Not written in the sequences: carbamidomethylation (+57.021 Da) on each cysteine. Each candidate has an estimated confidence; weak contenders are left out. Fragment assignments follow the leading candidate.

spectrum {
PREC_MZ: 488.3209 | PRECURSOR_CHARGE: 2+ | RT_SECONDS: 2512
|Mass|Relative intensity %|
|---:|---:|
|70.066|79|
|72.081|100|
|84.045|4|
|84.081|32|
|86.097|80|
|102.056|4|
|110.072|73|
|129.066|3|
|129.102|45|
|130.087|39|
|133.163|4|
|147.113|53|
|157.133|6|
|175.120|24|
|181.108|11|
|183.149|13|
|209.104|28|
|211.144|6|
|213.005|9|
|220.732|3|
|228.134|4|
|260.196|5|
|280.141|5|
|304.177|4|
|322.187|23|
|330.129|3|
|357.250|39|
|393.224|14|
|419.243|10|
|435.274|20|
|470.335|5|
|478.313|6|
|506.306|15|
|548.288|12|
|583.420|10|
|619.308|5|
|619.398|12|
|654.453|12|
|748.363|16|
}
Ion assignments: {"y1": 147.113, "y2": 260.196, "y3": 357.250, "y4": 470.335, "y5": 583.420, "y6": 654.453, "b3": 322.187, "b4": 393.224, "b5": 506.306, "b6": 619.398, "y1-H2O": 129.102, "y1-NH3": 130.087, "b3-H2O": 304.177, "a2": 157.133, "a5": 478.313, "int AH-CO": 181.108, "int LP-CO": 183.149, "int AH": 209.104, "int LP": 211.144, "int AHA": 280.141, "int HAIL": 435.274, "imm P": 70.066, "imm K-NH3": 84.081, "imm L/I": 86.097, "imm H": 110.072}
Interpretation: IAHAILPIK
Assignment confidence: low
Competing matches: IAHALLPIK, low
Mass alone cannot separate the I and L versions.
Measured neutral mass: 974.627 Da

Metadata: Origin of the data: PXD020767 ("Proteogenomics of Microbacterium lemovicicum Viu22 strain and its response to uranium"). The specimen is from Microbacterium sp. LEw-1055. The sample: strain: Viu22. The proteins underwent trypsin digestion. Instrument | Q Exactive HF.